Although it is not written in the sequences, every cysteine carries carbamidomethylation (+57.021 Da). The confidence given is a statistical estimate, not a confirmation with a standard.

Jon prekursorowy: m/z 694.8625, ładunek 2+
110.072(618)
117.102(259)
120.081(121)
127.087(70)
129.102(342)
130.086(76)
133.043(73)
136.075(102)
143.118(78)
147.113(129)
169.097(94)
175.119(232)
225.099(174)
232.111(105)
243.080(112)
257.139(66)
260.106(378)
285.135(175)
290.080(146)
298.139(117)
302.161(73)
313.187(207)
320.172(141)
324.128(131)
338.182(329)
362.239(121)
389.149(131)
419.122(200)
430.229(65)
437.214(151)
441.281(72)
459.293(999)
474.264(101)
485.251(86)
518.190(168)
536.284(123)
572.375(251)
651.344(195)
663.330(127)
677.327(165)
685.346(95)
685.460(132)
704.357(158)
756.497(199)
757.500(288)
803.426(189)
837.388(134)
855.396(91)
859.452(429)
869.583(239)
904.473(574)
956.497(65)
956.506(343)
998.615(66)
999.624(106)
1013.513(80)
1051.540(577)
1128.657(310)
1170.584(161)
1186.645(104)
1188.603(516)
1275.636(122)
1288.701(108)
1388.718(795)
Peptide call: LSHFTVTEGIER
Conf.: secure, 99%
Molecular formula: C61H97N17O20
Precursor error: +0.6 ppm
Bonds covered: 8 of 11
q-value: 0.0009
Precursor neutral mass: 1387.710 Da
Peptide ends: one end was not made by the enzyme
Order not shown by the fragments: T7-E8, G9-E11
Identified fragments: [(1388.718, "precursor"), (110.072, "imm H"), (1051.540, "y(9)"), (904.473, "y(8)"), (1188.603, "y(10)"), (338.182, "b(3)"), (175.119, "y(1)"), (803.426, "y(7)"), (1170.584, "y(10)-18"), (704.357, "y(6)"), (320.172, "b(3)-18"), (1275.636, "y(11)"), (120.081, "imm F"), (474.264, "y(4)"), (485.251, "b(4)")]

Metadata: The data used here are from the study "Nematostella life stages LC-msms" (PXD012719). organism=Nematostella vectensis. The enzyme used for digestion was trypsin. The mass spectrometer used for acquisition was Q Exactive. Fragments with a clear isotope pattern were recalculated as singly charged ions.